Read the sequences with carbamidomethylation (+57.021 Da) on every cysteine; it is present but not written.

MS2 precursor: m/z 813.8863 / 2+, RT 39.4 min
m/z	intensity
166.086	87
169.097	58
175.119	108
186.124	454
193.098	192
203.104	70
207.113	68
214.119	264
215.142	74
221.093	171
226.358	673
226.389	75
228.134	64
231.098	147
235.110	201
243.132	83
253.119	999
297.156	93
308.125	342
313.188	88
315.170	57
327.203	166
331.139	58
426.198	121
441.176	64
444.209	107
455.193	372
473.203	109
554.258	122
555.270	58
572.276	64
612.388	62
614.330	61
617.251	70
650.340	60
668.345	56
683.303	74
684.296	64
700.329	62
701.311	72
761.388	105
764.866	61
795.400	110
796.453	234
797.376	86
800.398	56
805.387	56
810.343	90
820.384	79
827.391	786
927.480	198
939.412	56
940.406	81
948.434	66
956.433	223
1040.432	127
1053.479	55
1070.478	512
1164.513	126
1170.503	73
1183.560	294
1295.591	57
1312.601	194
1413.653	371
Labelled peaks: 175.119 -> y1, 617.251 -> y5, 827.391 -> y7, 956.433 -> y8, 1070.478 -> y9, 1183.560 -> y10, 1312.601 -> y11, 1413.653 -> y12, 214.119 -> b2, 315.170 -> b3, 444.209 -> b4, 939.412 -> y8-NH3, 297.156 -> b3-H2O, 426.198 -> b4-H2O, 186.124 -> a2
Peptide candidates:
* NVTELNEPLSN(-nh3)EER (likely)

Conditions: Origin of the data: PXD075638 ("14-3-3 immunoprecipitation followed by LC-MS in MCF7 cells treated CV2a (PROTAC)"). The sample was obtained from Homo sapiens. Protease used: trypsin. The instrument was Orbitrap Exploris 480, and the fragmentation method was HCD.